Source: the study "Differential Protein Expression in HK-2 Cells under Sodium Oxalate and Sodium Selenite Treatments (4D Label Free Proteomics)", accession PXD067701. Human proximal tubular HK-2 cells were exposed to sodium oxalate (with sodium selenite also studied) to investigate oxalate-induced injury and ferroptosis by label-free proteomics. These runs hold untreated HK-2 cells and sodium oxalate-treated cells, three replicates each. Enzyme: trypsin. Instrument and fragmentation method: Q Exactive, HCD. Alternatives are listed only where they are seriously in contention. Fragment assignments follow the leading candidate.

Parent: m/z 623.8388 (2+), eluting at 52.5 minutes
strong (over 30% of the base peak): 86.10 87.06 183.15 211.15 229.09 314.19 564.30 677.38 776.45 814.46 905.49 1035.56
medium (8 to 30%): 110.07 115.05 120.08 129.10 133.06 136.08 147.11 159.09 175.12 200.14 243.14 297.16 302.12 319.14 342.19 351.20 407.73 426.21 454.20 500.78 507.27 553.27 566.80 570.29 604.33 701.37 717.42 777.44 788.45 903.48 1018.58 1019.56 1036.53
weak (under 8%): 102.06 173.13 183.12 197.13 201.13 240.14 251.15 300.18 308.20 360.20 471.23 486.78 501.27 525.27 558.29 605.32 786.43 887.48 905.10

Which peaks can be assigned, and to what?
- 86.10: Imm-L/I
- 87.06: a2
- 102.06: Imm-E
- 115.05: b2
- 120.08: Imm-F
- 175.12: y1
- 229.09: b3
- 243.14: int. IE
- 314.19: a4
- 319.14: int. GFN
- 342.19: b4
- 360.20: y3
- 454.20: b5-NH3
- 471.23: b5
- 500.78: y9-H2O^2
- 507.27: y4
- 553.27: b6-NH3
- 558.29: y10-NH3^2
- 564.30: y5
- 570.29: b6
- 677.38: y6
- 776.45: y7
- 887.48: y8-H2O
- 905.49: y8
- 1018.58: y9

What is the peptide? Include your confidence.
GGNIEVLGFNAR [very high, 99%]

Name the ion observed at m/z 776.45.
The peak at m/z 776.45 is the ion y7, which here means the last 7 residues (VLGFNAR), charge 1+.